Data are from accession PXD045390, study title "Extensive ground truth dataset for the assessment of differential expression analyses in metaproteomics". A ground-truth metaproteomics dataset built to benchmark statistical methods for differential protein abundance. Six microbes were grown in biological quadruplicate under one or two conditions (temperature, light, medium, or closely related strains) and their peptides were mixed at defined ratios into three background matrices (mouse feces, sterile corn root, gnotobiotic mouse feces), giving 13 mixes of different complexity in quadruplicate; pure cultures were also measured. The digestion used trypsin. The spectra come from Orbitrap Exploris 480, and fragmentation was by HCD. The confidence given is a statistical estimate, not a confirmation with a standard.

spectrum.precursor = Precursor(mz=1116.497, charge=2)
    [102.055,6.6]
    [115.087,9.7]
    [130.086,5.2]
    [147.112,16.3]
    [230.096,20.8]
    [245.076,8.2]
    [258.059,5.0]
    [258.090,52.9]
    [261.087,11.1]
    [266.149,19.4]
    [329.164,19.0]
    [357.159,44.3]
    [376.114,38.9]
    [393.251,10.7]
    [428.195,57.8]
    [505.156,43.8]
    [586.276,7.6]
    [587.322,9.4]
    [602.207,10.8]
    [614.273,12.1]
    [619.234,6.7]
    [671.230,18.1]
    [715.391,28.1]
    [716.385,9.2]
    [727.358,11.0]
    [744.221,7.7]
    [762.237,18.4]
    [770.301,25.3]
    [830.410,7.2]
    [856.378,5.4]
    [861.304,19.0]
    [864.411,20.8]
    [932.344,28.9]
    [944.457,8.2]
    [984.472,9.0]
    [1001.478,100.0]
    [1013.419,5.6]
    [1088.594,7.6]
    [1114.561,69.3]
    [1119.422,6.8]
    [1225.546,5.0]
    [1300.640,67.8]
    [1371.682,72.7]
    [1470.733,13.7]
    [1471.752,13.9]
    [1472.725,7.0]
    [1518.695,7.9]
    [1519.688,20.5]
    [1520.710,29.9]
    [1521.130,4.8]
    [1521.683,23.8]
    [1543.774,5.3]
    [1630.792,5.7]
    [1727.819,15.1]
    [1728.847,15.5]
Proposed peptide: YN(-nh3)DEPC(cam)VAWLGNDGAGHFVK (prob. 70%)
What each peak is: y10 (1001.48) | y13 (1371.68) | y11 (1114.56) | y12 (1300.64) | internal-PC(cam)VA (428.20) | internal-PC(cam) (258.09) | internal-PC(cam)V (357.16) | b4 (505.16) | b3 (376.11) | b8 (932.34) | y7 (715.39) | y16²⁺ (864.41) | internal-PC(cam)-CO (230.10) | b7 (861.30) | b6 (762.24) | y1 (147.11) | y16 (1727.82) | y14 (1470.73) | internal-PC(cam)VAW (614.27) | b2 (261.09) | y14-NH3²⁺ (727.36) | b5 (602.21) | y3 (393.25) | y5 (587.32) | y9 (944.46) | internal-DE (245.08) | b6-H2O (744.22) | y8 (830.41) | immonium E (102.06) | y15 (1630.79) | y1-NH3 (130.09)